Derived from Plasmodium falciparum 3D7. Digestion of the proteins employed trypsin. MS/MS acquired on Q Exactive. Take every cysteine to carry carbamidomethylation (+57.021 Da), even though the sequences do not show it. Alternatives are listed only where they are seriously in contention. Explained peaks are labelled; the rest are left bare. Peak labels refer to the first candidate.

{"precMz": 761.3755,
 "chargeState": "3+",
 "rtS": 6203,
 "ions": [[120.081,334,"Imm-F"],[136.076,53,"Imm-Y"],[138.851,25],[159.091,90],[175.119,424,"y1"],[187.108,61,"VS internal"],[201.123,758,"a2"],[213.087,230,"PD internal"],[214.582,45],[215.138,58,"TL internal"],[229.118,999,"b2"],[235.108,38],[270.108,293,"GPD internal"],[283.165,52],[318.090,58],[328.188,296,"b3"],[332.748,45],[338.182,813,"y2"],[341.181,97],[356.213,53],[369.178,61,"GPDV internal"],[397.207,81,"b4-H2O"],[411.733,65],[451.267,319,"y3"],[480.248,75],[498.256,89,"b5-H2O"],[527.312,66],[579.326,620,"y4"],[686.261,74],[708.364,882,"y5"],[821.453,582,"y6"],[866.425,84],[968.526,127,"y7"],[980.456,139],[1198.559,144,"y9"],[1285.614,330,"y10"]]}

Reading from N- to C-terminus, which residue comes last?
Arginine [R].

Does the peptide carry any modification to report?
No modifications to list.

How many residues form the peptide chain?
Number of residues: 20.

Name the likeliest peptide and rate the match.
DLVSTLGPDVSDDFLEQLYR - 99%

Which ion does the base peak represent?
The ion observed at m/z 229.118 is b2. It represents the first 2 residues (DL), charge 1+.